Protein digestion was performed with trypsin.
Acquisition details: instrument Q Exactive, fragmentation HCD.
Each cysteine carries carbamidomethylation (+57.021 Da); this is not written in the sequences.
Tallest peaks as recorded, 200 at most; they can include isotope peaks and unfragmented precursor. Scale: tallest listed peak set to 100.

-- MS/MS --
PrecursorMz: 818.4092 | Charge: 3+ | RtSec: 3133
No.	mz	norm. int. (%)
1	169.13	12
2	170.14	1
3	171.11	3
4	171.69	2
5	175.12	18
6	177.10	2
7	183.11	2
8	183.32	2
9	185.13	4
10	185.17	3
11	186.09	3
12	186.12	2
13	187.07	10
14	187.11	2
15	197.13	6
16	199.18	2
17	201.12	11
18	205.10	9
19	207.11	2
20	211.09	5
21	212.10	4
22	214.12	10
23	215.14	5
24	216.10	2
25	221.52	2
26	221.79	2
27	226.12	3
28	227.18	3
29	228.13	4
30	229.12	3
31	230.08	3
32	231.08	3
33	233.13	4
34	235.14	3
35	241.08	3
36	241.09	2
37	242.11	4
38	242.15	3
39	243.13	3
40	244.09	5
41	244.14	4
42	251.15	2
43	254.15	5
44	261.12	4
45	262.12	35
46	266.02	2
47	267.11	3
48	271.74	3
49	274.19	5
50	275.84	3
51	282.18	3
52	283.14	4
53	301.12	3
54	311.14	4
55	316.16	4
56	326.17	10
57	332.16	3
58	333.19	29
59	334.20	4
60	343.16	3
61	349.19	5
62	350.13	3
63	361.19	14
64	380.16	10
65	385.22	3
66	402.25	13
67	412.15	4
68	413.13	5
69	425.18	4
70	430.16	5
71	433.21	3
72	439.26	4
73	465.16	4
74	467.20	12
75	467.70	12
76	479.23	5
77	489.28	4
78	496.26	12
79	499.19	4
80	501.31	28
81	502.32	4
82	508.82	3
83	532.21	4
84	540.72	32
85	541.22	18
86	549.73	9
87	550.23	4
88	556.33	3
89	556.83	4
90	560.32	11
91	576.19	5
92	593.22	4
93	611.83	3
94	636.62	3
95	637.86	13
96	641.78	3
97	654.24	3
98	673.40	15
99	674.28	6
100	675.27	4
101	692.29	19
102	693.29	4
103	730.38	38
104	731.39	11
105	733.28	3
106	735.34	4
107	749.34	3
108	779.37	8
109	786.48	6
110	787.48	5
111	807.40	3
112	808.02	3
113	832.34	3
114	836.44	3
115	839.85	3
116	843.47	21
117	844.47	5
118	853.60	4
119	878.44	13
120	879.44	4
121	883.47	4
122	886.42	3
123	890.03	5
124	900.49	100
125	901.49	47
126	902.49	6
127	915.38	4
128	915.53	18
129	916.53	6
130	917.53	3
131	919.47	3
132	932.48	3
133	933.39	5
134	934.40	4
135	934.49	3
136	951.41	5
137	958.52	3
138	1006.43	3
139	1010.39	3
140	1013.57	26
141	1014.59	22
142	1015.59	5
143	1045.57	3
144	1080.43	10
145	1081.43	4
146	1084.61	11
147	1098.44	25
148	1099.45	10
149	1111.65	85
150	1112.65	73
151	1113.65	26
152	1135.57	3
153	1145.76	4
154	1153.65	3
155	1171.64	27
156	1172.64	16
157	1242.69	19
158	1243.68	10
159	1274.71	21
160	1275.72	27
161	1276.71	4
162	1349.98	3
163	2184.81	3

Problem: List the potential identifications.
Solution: QDGEYVSATM[+15.9949]IASALGLNDVQVR (firm)

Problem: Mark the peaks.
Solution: 171.11 int LG, 175.12 y1, 185.13 int IA, 187.07 int GE, 187.11 int VS, 216.10 a2, 228.13 int LN, 230.08 int ND, 242.15 int ALG, 244.09 b2, 261.12 int M[+15.9949]I, 274.19 y2, 301.12 b3, 332.16 int M[+15.9949]IA, 343.16 int LND, 350.13 int GEY, 385.22 y3-17, 402.25 y3, 412.15 b4-18, 413.13 b4-17, 430.16 b4, 433.21 int ATM[+15.9949]I, 465.16 int DGEY, 501.31 y4, 502.32 y4 M+1, 576.19 b5-17, 593.22 b5, 674.28 b6-18, 675.27 b6-17, 692.29 b6, 693.29 b6 M+1, 730.38 y6, 731.39 y6 M+1, 843.47 y7, 844.47 y7 M+1, 883.47 y8-17, 900.49 y8, 901.49 y8 M+1, 902.49 y8 M+2, 933.39 b9-18, 934.40 b9-18 M+1, 951.41 b9, 1013.57 y9, 1014.59 y9 M+1, 1015.59 y9 M+2, 1080.43 b10-18, 1081.43 b10-18 M+1, 1084.61 y10, 1098.44 b10, 1099.45 b10 M+1, 1171.64 y11, 1172.64 y11 M+1, 1242.69 y12, 1243.68 y12 M+1

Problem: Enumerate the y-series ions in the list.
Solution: y1, y2, y3, y4, y6, y7, y8, y9, y10, y11 and y12.

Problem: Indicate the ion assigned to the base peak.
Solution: m/z 900.49, ion y8, the last 8 residues (GLNDVQVR), charge 1+.

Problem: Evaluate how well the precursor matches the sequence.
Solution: Error +6.3 ppm vs. calculated m/z 818.4041.

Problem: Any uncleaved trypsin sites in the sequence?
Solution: Missed sites: 0.